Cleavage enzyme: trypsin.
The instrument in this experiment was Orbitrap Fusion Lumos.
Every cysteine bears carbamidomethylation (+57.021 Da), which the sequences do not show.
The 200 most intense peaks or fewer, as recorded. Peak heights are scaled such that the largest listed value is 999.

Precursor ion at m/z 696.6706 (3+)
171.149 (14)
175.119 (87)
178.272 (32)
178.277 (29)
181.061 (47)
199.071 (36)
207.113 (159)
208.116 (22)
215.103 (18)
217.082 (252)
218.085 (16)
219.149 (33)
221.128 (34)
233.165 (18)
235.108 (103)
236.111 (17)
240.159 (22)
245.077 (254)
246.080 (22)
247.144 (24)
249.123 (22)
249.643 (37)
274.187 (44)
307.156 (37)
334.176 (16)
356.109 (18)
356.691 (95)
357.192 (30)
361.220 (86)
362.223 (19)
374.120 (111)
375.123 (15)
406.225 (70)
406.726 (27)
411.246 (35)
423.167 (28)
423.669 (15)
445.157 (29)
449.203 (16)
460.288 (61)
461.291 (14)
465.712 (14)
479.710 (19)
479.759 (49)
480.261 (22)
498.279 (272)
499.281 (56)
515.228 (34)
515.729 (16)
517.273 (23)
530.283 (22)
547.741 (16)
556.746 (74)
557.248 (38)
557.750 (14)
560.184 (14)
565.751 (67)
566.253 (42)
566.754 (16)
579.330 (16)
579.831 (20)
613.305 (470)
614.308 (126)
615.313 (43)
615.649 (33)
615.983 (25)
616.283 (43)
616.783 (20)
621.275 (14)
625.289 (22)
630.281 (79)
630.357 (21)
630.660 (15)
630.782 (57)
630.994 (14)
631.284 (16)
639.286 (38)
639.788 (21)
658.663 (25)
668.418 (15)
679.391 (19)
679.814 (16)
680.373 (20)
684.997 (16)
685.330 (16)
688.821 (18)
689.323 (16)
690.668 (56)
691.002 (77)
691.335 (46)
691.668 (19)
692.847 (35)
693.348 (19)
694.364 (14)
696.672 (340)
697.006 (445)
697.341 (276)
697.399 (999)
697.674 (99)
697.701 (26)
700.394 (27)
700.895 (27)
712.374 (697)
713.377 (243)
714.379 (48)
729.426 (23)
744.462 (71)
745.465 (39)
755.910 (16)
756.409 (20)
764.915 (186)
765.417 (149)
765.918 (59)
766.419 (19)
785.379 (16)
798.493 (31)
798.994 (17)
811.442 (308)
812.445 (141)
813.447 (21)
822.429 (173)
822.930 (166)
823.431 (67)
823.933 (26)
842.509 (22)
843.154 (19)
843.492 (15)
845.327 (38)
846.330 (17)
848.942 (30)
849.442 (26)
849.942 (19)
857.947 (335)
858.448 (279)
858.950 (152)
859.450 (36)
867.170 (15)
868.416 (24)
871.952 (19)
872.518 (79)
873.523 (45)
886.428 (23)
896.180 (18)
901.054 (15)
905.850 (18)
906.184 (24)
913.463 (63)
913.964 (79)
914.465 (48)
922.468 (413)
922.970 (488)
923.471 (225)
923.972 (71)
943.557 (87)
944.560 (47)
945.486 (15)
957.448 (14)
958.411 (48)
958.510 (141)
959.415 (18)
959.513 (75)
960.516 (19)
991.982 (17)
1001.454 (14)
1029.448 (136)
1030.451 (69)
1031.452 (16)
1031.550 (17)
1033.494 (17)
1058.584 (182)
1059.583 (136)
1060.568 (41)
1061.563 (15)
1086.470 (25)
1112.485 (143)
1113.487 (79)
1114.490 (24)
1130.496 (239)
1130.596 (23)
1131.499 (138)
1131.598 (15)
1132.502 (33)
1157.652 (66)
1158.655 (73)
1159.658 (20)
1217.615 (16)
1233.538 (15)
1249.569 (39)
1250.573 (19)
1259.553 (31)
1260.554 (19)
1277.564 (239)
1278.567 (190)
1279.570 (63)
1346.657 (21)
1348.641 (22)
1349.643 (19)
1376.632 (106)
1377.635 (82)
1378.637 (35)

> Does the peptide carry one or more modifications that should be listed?
No.

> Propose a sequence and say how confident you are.
DEEADERLATFVVDSHVR
Certainty: 0.99

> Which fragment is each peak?
175.12 → y1
215.10 → internal VD
217.08 → a2
218.09 → a2 isotope
219.15 → internal FV-CO
221.13 → internal TF-CO
245.08 → b2
246.08 → b2 isotope
247.14 → internal FV
249.12 → internal TF
249.64 → y4 2+
274.19 → y2
307.16 → y5 2+
356.11 → b3-H2O
356.69 → y6 2+
357.19 → y6 2+ isotope
374.12 → b3
375.12 → b3 isotope
406.23 → y7 2+
406.73 → y7 2+ isotope
411.25 → y3
423.17 → b7 2+
423.67 → b7 2+ isotope
445.16 → b4
479.71 → b8 2+
479.76 → y8 2+
480.26 → y8 2+ isotope
498.28 → y4
499.28 → y4 isotope
515.23 → b9 2+
515.73 → b9 2+ isotope
530.28 → y9 2+
556.75 → b10-H2O 2+
557.25 → b10-H2O 2+ isotope
557.75 → b10-H2O 2+ 2nd isotope
560.18 → b5
565.75 → b10 2+
566.25 → b10 2+ isotope
566.75 → b10 2+ 2nd isotope
613.31 → y5
614.31 → y5 isotope
615.31 → y16 3+
615.65 → y16 3+ isotope
615.98 → y16 3+ 2nd isotope
630.28 → b11-H2O 2+
630.78 → b11-H2O 2+ isotope
631.28 → b11-H2O 2+ 2nd isotope
639.29 → b11 2+
639.79 → b11 2+ isotope
679.81 → b12-H2O 2+
688.82 → b12 2+
689.32 → b12 2+ isotope
690.67 → precursor-H2O 3+
691.00 → precursor-NH3 3+
691.34 → precursor-NH3 3+ isotope
691.67 → precursor-NH3 3+ 2nd isotope
694.36 → y6-H2O
696.67 → precursor 3+
697.01 → precursor 3+ isotope
697.34 → precursor 3+ 2nd isotope
697.67 → precursor 3+ 3rd isotope
700.39 → y12 2+
700.90 → y12 2+ isotope
712.37 → y6
713.38 → y6 isotope
714.38 → y6 2nd isotope
755.91 → y13-H2O 2+
756.41 → y13-NH3 2+
764.92 → y13 2+
765.42 → y13 2+ isotope
765.92 → y13 2+ 2nd isotope
766.42 → y13 2+ 3rd isotope
811.44 → y7
812.45 → y7 isotope
813.45 → y7 2nd isotope
822.43 → y14 2+
822.93 → y14 2+ isotope
823.43 → y14 2+ 2nd isotope
823.93 → y14 2+ 3rd isotope
845.33 → b7
846.33 → b7 isotope
848.94 → y15-H2O 2+
849.44 → y15-H2O 2+ isotope
849.94 → y15-H2O 2+ 2nd isotope
857.95 → y15 2+
858.45 → y15 2+ isotope
858.95 → y15 2+ 2nd isotope
859.45 → y15 2+ 3rd isotope
913.46 → y16-H2O 2+
913.96 → y16-NH3 2+
914.47 → y16-NH3 2+ isotope
922.47 → y16 2+
922.97 → y16 2+ isotope
923.47 → y16 2+ 2nd isotope
923.97 → y16 2+ 3rd isotope
957.45 → b17 2+
958.41 → b8
958.51 → y8
959.42 → b8 isotope
959.51 → y8 isotope
960.52 → y8 2nd isotope
1001.45 → a9
1029.45 → b9
1030.45 → b9 isotope
1031.45 → b9 2nd isotope
1112.49 → b10-H2O
1113.49 → b10-H2O isotope
1114.49 → b10-H2O 2nd isotope
1130.50 → b10
1130.60 → y10
1131.50 → b10 isotope
1131.60 → y10 isotope
1132.50 → b10 2nd isotope
1249.57 → a11
1250.57 → a11 isotope
1259.55 → b11-H2O
1260.55 → b11-H2O isotope
1277.56 → b11
1278.57 → b11 isotope
1279.57 → b11 2nd isotope
1348.64 → a12
1349.64 → a12 isotope
1376.63 → b12
1377.64 → b12 isotope
1378.64 → b12 2nd isotope